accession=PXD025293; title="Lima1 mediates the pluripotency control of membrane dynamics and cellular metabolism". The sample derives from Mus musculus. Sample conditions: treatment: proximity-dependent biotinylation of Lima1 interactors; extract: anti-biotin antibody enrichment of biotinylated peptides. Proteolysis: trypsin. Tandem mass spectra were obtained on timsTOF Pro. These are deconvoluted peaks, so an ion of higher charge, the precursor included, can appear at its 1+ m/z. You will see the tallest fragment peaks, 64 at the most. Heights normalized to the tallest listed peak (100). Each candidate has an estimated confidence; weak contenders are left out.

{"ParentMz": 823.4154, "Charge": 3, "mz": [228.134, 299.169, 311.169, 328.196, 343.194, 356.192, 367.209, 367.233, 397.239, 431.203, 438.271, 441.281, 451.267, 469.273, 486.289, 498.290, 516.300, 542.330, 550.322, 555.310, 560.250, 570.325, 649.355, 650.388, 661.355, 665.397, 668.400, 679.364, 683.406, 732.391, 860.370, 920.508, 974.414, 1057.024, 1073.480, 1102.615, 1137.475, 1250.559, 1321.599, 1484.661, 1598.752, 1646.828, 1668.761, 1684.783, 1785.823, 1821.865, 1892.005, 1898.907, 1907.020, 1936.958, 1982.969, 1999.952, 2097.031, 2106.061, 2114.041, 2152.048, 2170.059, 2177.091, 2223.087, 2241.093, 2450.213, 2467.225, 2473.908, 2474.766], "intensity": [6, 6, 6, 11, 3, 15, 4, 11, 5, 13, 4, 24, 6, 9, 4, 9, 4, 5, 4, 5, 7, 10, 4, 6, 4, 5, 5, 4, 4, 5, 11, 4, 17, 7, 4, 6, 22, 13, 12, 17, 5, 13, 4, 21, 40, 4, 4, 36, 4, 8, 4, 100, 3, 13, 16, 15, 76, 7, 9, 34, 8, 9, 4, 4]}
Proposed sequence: GGLAGLTLTSLYALYNNWEHM[Oxidation]K
Conf.: 0.99
PTMs: oxidation on M21; Calculated mass: 2467.2206 Da; Error: +1.5 ppm; Bonds covered: 15 of 21
Ions assigned:
228.134	b3
299.169	b4
328.196	a5
343.194	int(AGLT)
356.192	b5
367.209	y3-CH4SO
431.203	y3
441.281	a6
451.267	b6-H2O
469.273	b6
542.330	a7
560.250	y4
570.325	b7
665.397	b8-H2O
683.406	b8
860.370	y6
974.414	y7
1057.024	y17++
1073.480	y8-CH4SO
1137.475	y8
1250.559	y9
1321.599	y10
1484.661	y11
1684.783	y13
1785.823	y14
1898.907	y15
1999.952	y16
2106.061	y18-CH4SO
2152.048	y18-H2O
2170.059	y18
2177.091	y19-CH4SO
2223.087	y19-H2O
2241.093	y19